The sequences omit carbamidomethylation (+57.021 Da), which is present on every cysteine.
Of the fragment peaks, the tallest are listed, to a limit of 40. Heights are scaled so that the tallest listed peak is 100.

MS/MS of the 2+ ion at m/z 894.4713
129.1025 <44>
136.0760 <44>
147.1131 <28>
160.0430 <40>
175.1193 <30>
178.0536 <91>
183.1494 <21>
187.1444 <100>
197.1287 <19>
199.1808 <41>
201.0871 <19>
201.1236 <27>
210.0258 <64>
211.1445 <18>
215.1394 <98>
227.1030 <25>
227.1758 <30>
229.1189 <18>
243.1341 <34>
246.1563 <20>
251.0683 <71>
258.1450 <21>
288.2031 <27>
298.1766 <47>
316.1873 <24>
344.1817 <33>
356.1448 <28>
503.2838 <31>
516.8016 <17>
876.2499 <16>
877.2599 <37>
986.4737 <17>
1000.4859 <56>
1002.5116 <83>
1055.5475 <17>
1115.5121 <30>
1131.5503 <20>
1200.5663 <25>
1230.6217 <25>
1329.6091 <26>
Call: TITLEVEPSDSIE[+14.0157]NVK
Estimated confidence: 0.15
Other candidates: TITLEVEPSDSLE[+14.0157]NVK (confidence 0.15); TITLEVEPSDTIENVK (confidence 0.10)
Neutral mass: 1786.928 Da
Explained peaks (top candidate): 129.1025 [y1-H2O], 147.1131 [y1], 187.1444 [a2], 197.1287 [b2-H2O], 215.1394 [b2], 298.1766 [b3-H2O], 316.1873 [b3], 344.1817 [internal TLE], 503.2838 [y4], 1002.5116 [y9], 1131.5503 [y10], 1230.6217 [y11]

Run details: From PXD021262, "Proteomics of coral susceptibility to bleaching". Sample conditions: organism: Montipora capitata; material: coral tissue and skeletal matrix. Proteins were cut into peptides with trypsin. Fragmentation was carried out by HCD, with Q Exactive as the instrument.